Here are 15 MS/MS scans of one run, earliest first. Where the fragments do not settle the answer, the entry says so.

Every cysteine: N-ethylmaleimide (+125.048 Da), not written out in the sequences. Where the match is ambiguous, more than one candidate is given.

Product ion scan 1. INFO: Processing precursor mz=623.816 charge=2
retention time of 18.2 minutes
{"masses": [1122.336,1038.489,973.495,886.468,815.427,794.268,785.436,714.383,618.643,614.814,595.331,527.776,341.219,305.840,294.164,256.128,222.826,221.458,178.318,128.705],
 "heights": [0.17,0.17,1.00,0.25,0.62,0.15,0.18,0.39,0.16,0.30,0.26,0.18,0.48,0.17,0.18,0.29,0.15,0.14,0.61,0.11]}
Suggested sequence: SSVSATTSNAPPK (highly likely)
Modifications: none | Bonds covered: 5 of 12 | Neutral mass: 1245.617 Da | Peptide ends: one end was not made by the enzyme | Stretches of unproven order: S1-V3, T7-A10, P11-K13
Peaks accounted for:
256.128,b(3)-H2O
341.219,y(3)
527.776,y(11)-H2O(2+)
614.814,p-H2O(2+)
714.383,y(7)
815.427,y(8)
886.468,y(9)
973.495,y(10)

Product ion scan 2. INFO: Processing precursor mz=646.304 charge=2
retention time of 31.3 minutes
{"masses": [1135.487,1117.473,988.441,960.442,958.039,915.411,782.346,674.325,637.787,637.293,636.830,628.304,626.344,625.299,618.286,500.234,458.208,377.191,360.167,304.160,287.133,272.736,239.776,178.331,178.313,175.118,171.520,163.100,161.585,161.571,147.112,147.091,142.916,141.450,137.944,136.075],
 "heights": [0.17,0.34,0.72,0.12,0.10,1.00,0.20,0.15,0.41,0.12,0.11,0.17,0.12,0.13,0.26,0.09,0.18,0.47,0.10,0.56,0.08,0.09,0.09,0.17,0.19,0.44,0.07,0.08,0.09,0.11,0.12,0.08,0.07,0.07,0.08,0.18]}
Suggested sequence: YGRPAEGQEER (more likely than not)
Neutral mass: 1290.593 Da
Peaks accounted for:
136.075,imm Y
175.118,y(1)
287.133,y(2)-NH3
304.160,y(2)
360.167,b(3)-NH3
377.191,b(3)
458.208,y(8)(2+)
618.286,y(5)
637.293,p-H2O(2+)
637.787,p-NH3(2+)
674.325,b(6)
915.411,y(8)
960.442,a(9)
988.441,b(9)
1117.473,b(10)

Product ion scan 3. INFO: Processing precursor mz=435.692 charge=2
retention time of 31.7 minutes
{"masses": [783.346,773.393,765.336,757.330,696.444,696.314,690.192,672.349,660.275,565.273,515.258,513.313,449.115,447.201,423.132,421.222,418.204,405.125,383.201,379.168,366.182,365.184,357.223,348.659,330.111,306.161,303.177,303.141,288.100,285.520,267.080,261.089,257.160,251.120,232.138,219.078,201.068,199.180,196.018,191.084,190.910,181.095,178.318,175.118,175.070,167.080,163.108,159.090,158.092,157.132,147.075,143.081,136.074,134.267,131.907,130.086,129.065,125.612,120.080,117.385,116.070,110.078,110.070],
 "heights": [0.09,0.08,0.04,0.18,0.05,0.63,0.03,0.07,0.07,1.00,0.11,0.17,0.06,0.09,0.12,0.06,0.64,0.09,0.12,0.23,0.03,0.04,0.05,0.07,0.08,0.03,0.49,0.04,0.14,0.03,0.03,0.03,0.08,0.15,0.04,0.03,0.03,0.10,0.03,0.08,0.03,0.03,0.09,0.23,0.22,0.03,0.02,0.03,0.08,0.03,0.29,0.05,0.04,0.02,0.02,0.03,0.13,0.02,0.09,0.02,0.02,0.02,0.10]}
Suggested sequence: SSMFDAGR (almost certain)
Modifications: none | Bonds covered: 7 of 7 | Neutral mass: 869.369 Da | Peptide ends: one end was not made by the enzyme | Stretches of unproven order: none
Peaks accounted for:
120.080,imm F
129.065,int. AG
147.075,a(2)
158.092,y(1)-NH3
175.070,b(2)
175.118,y(1)
191.084,int. SM-CO
201.068,int. SM-H2O
219.078,int. SM
232.138,y(2)
288.100,b(3)-H2O
303.177,y(3)
348.659,y(6)(2+)
418.204,y(4)
565.273,y(5)
696.314,y(6)
765.336,y(7)-H2O
783.346,y(7)

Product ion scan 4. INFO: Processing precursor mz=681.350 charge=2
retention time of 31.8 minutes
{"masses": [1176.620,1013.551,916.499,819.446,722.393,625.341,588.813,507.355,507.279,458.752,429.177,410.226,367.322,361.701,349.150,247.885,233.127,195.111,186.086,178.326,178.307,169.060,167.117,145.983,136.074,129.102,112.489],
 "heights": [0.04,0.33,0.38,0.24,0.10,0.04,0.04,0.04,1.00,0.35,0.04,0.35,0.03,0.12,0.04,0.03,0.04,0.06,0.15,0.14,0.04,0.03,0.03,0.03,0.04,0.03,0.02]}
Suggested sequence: GQYPPPPPGAAGPR (highly likely)
Modifications: none | Bonds covered: 6 of 13 | Neutral mass: 1360.685 Da | Peptide ends: one end was not made by the enzyme | Stretches of unproven order: G1-Q2, P8-R14
Peaks accounted for:
136.074,imm Y
167.117,int. PP-CO
169.060,b(2)-NH3
186.086,b(2)
195.111,int. PP
349.150,b(3)
361.701,y(8)(2+)
410.226,y(9)(2+)
429.177,b(4)-NH3
458.752,y(10)(2+)
507.279,y(11)(2+)
588.813,y(12)(2+)
625.341,y(7)
722.393,y(8)
819.446,y(9)
916.499,y(10)
1013.551,y(11)
1176.620,y(12)

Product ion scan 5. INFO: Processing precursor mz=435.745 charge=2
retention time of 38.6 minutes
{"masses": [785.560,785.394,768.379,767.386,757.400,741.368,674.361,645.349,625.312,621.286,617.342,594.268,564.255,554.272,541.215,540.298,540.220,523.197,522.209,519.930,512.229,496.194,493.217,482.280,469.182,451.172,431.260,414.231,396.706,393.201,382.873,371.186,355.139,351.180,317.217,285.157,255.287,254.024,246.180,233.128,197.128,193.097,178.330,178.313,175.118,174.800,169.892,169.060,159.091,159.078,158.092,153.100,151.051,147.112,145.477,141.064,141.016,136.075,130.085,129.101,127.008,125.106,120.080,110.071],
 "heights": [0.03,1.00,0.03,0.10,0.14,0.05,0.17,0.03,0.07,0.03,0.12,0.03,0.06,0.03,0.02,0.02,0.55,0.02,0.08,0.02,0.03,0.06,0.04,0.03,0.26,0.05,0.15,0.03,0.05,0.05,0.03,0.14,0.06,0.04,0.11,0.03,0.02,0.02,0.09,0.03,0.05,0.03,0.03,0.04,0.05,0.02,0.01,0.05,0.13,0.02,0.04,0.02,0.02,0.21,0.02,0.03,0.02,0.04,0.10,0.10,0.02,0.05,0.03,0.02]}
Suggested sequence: LT(-18.01)GWNAVK (highly likely)
Modifications: dehydration on T2 | Bonds covered: 7 of 7 | Neutral mass: 869.475 Da | Stretches of unproven order: none
Peaks accounted for:
129.101,y(1)-H2O
130.085,y(1)-NH3
147.112,y(1)
159.091,imm W
197.128,b(2)
246.180,y(2)
285.157,int. NAV
317.217,y(3)
414.231,y(4)-NH3
431.260,y(4)
554.272,b(5)
617.342,y(5)
625.312,b(6)
674.361,y(6)
757.400,y(7)

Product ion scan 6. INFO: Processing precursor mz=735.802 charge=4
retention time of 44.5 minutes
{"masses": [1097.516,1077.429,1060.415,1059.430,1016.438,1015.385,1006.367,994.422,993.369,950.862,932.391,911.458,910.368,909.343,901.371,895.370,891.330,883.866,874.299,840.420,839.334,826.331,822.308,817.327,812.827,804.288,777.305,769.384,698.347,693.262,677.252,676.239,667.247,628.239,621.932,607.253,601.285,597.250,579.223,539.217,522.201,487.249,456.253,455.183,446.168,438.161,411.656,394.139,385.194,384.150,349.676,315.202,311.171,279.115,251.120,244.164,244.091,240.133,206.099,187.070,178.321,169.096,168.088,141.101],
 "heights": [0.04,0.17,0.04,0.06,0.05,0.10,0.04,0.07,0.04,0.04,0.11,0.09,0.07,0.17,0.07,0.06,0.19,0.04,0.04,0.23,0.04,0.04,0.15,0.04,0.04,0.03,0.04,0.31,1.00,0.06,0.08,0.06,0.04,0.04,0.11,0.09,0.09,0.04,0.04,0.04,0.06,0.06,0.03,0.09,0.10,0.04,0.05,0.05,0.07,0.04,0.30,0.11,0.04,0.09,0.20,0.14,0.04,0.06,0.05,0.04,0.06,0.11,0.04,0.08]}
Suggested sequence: MFDGAGNESPAPAAAGASTSGEAAAPNGDAPK, carrying an iron(III) ion in place of three protons (+52.911 Da) at an undetermined site (highly likely)
Source protein: BY PROTMAP: gi|472586535|gb|EMS24054.1| PWWP domain contaning protein [Rhodosporidium toruloides NP11] gi|647397938|emb|CDR41385.1| RHTO0S06e01376g1_1 [Rhodosporidium toruloides] (FGENESH: predicted gene_2.57, A0A0K3C8S0) | Species: Rhodotorula toruloides | Neutral mass: 2939.179 Da
Peaks accounted for:
141.101,int. PA-CO
169.096,int. PA
187.070,int. DA
240.133,int. APA
244.091,int. NE
244.164,y(2)
251.120,a(2)
279.115,b(2)
311.171,int. APAA
315.202,y(3)
349.676,y(7)(2+)
384.150,int. PNGD
385.194,y(8)(2+)
394.139,b(3)
487.249,y(5)
522.201,b(5)
579.223,b(6)
601.285,y(6)
676.239,b(7)-NH3
693.262,b(7)
698.347,y(7)
769.384,y(8)
777.305,y(17)(2+)
804.288,b(8)-H2O
812.827,y(18)(2+)
822.308,b(8)
839.334,y(19)-H2O(2+)
840.420,y(9)
883.866,y(20)(2+)
891.330,b(9)-H2O
909.343,b(9)
911.458,y(10)
932.391,y(21)(2+)
1016.438,y(23)(2+)
1059.430,b(11)-H2O
1060.415,b(11)-NH3
1077.429,b(11)

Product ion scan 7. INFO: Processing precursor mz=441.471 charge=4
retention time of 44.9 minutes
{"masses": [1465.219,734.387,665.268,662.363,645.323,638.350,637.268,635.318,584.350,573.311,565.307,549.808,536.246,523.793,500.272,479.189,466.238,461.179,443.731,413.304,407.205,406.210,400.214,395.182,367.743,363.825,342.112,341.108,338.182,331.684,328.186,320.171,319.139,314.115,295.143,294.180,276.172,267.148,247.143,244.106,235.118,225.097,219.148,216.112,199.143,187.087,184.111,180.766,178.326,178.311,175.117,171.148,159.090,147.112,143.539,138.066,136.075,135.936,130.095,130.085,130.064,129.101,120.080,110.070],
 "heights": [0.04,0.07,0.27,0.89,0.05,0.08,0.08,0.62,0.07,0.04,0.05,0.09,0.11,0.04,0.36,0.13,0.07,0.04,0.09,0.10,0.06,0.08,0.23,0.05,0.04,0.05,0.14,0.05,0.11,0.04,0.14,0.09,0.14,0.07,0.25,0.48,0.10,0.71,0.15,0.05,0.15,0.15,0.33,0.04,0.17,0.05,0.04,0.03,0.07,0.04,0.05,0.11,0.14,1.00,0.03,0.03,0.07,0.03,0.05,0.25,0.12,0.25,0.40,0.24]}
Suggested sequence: PHEDWVLSHPVYQR (highly likely)
Modifications: none | Bonds covered: 10 of 13 | Neutral mass: 1761.855 Da | Stretches of unproven order: P1-H2, E3-D4, Y12-Q13
Peaks accounted for:
110.070,imm H
136.075,imm Y
159.090,imm W
175.117,y(1)
235.118,b(2)
267.148,y(6)(3+)
320.171,int. LSH-H2O
331.684,y(5)(2+)
338.182,int. LSH
400.214,y(6)(2+)
443.731,y(7)(2+)
461.179,b(4)-H2O
466.238,y(3)
479.189,b(4)
500.272,y(8)(2+)
549.808,y(9)(2+)
565.307,y(4)
662.363,y(5)
665.268,b(5)

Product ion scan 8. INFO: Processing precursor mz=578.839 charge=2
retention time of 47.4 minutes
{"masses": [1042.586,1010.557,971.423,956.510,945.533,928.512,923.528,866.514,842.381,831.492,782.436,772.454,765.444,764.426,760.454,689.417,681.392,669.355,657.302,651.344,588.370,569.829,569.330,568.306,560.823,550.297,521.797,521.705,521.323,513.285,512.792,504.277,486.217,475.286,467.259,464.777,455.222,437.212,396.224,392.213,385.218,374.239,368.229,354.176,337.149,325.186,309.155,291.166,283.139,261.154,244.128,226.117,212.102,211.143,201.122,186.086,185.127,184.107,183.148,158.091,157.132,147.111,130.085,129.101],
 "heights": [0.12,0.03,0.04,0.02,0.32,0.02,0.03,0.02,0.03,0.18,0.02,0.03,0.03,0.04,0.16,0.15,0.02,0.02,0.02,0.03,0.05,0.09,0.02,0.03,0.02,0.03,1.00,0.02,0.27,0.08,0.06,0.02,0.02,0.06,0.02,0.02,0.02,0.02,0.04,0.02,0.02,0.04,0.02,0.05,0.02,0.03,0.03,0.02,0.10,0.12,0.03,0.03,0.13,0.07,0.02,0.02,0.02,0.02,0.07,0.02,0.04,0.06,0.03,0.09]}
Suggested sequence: IPNAATLTINK at M+1 (almost certain)
Modifications: none | Bonds covered: 10 of 10 | Neutral mass: 1155.663 Da (M+1 peak) | Stretches of unproven order: none
Peaks accounted for:
129.101,y(1)-H2O
130.085,y(1)-NH3
147.111,y(1)
158.091,int. NA-CO
183.148,a(2)
184.107,int. PN-CO
186.086,int. NA
211.143,b(2)
212.102,int. PN
244.128,y(2)-NH3
261.154,y(2)
283.139,int. PNA
325.186,b(3)
354.176,int. PNAA
368.229,a(4)
374.239,y(3)
396.224,b(4)
455.222,int. PNAAT
467.259,b(5)
475.286,y(4)
512.792,y(10)-H2O(2+)
513.285,y(10)-NH3(2+)
521.797,y(10)(2+)
550.297,b(6)-H2O
568.306,b(6)
569.330,p-H2O(2+)
569.829,p-NH3(2+)
588.370,y(5)
681.392,b(7)
689.417,y(6)
760.454,y(7)
764.426,b(8)-H2O
782.436,b(8)
831.492,y(8)
928.512,y(9)-NH3
945.533,y(9)
1042.586,y(10)

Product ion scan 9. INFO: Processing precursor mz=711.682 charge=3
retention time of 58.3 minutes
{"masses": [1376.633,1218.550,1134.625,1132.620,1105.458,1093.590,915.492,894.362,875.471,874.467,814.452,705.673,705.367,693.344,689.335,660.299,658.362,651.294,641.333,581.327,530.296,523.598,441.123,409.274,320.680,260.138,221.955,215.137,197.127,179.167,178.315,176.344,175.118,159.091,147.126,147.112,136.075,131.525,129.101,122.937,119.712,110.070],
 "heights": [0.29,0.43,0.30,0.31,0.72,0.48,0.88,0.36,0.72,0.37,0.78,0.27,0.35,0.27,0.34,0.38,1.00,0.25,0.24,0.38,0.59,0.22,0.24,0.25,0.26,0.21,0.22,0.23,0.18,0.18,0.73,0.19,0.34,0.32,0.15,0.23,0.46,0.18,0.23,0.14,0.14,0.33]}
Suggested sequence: YPYNPN(+0.98)GSPGGITGVQALNGR (more likely than not); or YPYN(+0.98)PNGSPGGITGVQALNGR (less likely)
The doubt is over which residue is modified.
Neutral mass: 2132.024 Da
Peaks accounted for for the leading candidate:
136.075,imm Y
175.118,y(1)
197.127,int. IT-H2O
215.137,int. IT
530.296,y(5)
641.333,y(6)-NH3
658.362,y(6)
705.673,p-H2O(3+)
814.452,y(8)
894.362,b(8)
915.492,y(9)
1105.458,b(11)
1218.550,b(12)
1376.633,b(14)

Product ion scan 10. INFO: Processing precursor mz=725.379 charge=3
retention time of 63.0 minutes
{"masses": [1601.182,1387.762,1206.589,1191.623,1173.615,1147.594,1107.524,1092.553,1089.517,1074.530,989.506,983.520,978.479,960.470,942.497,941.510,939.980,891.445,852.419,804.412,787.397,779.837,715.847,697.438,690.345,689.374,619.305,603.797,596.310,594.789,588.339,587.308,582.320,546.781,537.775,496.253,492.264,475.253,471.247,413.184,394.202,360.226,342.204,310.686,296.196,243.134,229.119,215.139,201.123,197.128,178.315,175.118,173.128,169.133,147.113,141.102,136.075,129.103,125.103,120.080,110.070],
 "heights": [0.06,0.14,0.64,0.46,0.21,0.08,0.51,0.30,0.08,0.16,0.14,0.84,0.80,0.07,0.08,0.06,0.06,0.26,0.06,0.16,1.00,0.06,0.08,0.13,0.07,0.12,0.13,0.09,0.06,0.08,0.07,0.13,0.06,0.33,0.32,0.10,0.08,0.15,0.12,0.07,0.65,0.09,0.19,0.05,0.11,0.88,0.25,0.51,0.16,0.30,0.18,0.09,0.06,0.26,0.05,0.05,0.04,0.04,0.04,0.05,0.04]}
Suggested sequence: PVVLMAHQDTVPVPAVTEDR (highly likely)
Modifications: none | Bonds covered: 9 of 19 | Neutral mass: 2173.115 Da | Stretches of unproven order: P1-V2, L4-D9, P12-V13, V16-D19
Peaks accounted for:
110.070,imm H
169.133,a(2)
173.128,int. TV-CO
175.118,y(1)
197.128,b(2)
201.123,int. TV
296.196,b(3)
394.202,y(7)(2+)
492.264,y(9)(2+)
496.253,b(9)(2+)
537.775,b(10)-H2O(2+)
546.781,b(10)(2+)
587.308,b(11)-H2O(2+)
596.310,b(11)(2+)
619.305,y(5)
690.345,y(6)
787.397,y(7)
939.980,y(17)(2+)
983.520,y(9)
989.506,y(18)(2+)
1074.530,b(10)-H2O
1092.553,b(10)
1173.615,b(11)-H2O
1191.623,b(11)
1387.762,b(13)

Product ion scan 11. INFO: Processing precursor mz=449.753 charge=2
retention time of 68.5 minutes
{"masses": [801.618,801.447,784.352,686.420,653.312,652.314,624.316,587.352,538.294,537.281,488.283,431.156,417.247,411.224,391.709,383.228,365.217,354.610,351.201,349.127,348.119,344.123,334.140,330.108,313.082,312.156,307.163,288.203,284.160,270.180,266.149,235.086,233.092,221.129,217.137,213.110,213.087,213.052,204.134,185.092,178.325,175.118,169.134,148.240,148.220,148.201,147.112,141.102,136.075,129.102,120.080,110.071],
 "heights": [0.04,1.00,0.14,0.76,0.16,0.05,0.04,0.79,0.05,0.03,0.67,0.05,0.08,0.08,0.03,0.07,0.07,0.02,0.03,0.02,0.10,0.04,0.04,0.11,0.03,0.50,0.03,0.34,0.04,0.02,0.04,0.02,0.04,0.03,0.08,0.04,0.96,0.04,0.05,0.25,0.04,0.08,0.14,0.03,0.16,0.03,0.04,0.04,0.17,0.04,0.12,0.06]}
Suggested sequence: PDVVAELR (almost certain)
Modifications: none | Bonds covered: 7 of 7 | Neutral mass: 897.491 Da | Peptide ends: one end was not made by the enzyme | Stretches of unproven order: none
Peaks accounted for:
175.118,y(1)
185.092,a(2)
213.087,b(2)
270.180,int. VVA
284.160,a(3)
288.203,y(2)
312.156,b(3)
383.228,a(4)
411.224,b(4)
417.247,y(3)
488.283,y(4)
587.352,y(5)
686.420,y(6)
801.447,y(7)

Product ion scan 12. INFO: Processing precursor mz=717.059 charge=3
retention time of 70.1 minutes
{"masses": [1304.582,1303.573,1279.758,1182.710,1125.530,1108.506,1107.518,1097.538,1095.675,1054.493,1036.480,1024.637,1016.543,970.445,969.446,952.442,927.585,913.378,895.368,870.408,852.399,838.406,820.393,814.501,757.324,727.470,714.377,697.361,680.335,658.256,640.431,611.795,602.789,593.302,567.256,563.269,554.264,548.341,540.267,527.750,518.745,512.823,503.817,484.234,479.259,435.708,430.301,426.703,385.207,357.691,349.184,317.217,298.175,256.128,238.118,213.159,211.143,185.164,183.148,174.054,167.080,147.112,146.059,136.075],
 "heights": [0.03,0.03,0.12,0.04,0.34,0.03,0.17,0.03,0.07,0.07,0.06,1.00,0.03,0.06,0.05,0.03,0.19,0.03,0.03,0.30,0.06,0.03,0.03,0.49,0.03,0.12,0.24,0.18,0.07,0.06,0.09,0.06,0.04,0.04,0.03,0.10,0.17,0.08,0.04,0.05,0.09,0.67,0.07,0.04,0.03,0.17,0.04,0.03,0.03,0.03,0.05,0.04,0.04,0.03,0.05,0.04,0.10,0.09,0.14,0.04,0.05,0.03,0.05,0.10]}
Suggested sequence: LVEHNSW(+3.99)PSAPLSSPIIGLK (highly likely)
Modifications: oxidation to kynurenine on W7 | Bonds covered: 14 of 19 | Neutral mass: 2148.155 Da | Stretches of unproven order: L1-V2, E3-H4, S14-I16, G18-L19
Peaks accounted for:
147.112,y(1)
183.148,int. PL-CO
185.164,a(2)
211.143,int. PL
213.159,b(2)
238.118,int. PSA-H2O
256.128,int. PSA
298.175,int. PLS
317.217,y(3)
385.207,int. PLSS
426.703,b(7)-H2O(2+)
430.301,y(4)
435.708,b(7)(2+)
479.259,b(4)
484.234,b(8)(2+)
503.817,y(10)-H2O(2+)
512.823,y(10)(2+)
518.745,b(9)-H2O(2+)
527.750,b(9)(2+)
548.341,y(11)(2+)
554.264,b(10)-H2O(2+)
563.269,b(10)(2+)
593.302,b(5)
602.789,b(11)-H2O(2+)
611.795,b(11)(2+)
680.335,b(6)
727.470,y(7)
814.501,y(8)
852.399,b(7)-H2O
870.408,b(7)
927.585,y(9)
1024.637,y(10)
1036.480,b(9)-H2O
1054.493,b(9)
1095.675,y(11)
1097.538,a(10)
1107.518,b(10)-H2O
1108.506,b(10)-NH3
1125.530,b(10)
1182.710,y(12)
1279.758,y(13)

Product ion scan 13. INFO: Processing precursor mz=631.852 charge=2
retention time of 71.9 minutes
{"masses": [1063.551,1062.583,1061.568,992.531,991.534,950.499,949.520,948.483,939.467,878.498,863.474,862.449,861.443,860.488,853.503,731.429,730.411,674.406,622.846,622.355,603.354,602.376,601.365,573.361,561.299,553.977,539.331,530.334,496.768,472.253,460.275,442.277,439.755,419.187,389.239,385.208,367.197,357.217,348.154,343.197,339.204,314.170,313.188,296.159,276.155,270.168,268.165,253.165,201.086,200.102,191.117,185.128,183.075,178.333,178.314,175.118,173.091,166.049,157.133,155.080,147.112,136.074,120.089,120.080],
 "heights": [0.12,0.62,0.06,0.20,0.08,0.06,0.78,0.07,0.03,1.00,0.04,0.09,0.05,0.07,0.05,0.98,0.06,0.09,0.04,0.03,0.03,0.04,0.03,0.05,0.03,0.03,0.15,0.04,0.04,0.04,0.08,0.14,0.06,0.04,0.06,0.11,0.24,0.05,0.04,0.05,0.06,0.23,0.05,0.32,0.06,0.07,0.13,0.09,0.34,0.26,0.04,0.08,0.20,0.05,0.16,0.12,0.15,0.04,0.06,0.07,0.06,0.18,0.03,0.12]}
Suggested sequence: EALAFGTLALEK (almost certain)
Modifications: none | Bonds covered: 10 of 11 | Neutral mass: 1261.689 Da | Peptide ends: one end was not made by the enzyme | Stretches of unproven order: E1-A2
Peaks accounted for:
120.080,imm F
147.112,y(1)
157.133,int. AL-CO
173.091,a(2)
183.075,b(2)-H2O
185.128,int. AL
201.086,b(2)
276.155,y(2)
296.159,b(3)-H2O
314.170,b(3)
343.197,int. GTLA
357.217,y(7)-H2O(2+)
367.197,b(4)-H2O
385.208,b(4)
389.239,y(3)
439.755,y(8)(2+)
460.275,y(4)
573.361,y(5)
622.846,p-H2O(2+)
674.406,y(6)
731.429,y(7)
860.488,y(8)-H2O
878.498,y(8)

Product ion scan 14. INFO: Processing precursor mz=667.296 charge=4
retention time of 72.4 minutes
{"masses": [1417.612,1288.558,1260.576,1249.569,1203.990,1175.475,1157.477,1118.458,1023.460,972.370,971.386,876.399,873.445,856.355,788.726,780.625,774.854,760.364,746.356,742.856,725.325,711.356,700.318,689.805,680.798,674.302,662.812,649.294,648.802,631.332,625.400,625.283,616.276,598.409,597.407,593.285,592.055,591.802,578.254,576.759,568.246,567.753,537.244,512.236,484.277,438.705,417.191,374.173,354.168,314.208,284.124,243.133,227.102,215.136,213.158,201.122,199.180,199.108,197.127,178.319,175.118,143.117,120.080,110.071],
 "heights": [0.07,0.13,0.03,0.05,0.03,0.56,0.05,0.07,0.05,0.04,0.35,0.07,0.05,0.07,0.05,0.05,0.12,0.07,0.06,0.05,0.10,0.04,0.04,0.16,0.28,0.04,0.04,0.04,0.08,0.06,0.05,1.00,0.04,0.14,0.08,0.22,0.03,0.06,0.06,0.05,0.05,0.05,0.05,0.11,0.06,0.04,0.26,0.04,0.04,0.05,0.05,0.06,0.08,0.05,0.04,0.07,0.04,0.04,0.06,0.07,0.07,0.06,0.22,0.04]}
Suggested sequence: (-18.01)-EIESHFMDFGLEPEFTTHNTM(+15.99)R (about even)
Neutral mass: 2665.155 Da
Peaks accounted for:
110.071,imm H
120.080,imm F
175.118,y(1)
197.127,a(2)
199.108,int. EP-CO
215.136,int. IE-CO
227.102,int. EP
243.133,int. IE
354.168,b(3)
374.173,int. PEF
417.191,y(10)(3+)
438.705,y(7)(2+)
512.236,y(8)(2+)
537.244,y(4)
567.753,y(9)-H2O(2+)
568.246,y(9)-NH3(2+)
576.759,y(9)(2+)
578.254,b(5)
593.285,y(10)-CH4SO(2+)
616.276,y(10)-H2O(2+)
625.283,y(10)(2+)
674.302,y(5)
680.798,y(11)-H2O(2+)
689.805,y(11)(2+)
711.356,y(6)-CH4SO
725.325,b(6)
742.856,y(13)-CH4SO(2+)
746.356,y(12)(2+)
774.854,y(13)(2+)
856.355,b(7)
876.399,y(7)
971.386,b(8)
1023.460,y(8)
1118.458,b(9)
1157.477,b(10)-H2O
1175.475,b(10)
1249.569,y(10)
1260.576,a(11)
1288.558,b(11)
1417.612,b(12)

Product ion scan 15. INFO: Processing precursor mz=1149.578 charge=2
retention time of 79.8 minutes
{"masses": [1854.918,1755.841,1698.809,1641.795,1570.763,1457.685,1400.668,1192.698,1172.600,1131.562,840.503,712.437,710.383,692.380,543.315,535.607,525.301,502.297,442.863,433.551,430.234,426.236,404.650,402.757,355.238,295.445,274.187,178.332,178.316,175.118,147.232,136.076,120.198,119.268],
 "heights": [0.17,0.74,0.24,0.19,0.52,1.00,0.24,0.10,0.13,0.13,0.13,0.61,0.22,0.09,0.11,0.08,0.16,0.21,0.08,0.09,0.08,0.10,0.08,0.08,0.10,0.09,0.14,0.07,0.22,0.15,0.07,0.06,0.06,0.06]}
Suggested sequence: IAASTVGGALGCW(+31.99)NQPIEVVR (highly likely)
Modifications: dioxidation on W13 | Bonds covered: 13 of 20 | Neutral mass: 2297.141 Da | Stretches of unproven order: I1-T5, W13-N14, P16-I17, E18-V19
Peaks accounted for:
175.118,y(1)
274.187,y(2)
426.236,b(5)-H2O
502.297,y(4)
525.301,b(6)-H2O
543.315,b(6)
710.383,b(9)-H2O
712.437,y(6)
840.503,y(7)
1172.600,y(9)
1400.668,y(10)
1457.685,y(11)
1570.763,y(12)
1641.795,y(13)
1698.809,y(14)
1755.841,y(15)
1854.918,y(16)

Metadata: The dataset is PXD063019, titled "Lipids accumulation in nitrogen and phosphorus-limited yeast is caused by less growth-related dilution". Species in the dataset: Yarrowia lipolytica and Rhodotorula toruloides. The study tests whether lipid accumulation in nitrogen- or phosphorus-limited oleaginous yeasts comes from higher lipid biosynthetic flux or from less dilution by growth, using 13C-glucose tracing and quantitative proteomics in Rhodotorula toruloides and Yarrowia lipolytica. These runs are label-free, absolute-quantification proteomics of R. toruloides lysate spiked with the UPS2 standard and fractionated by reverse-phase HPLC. The sample: strain: IFO0880; material: cells; method: label-free data-dependent acquisition, Orbitrap Fusion Lumos. Enzyme: trypsin. The data were collected using HCD fragmentation.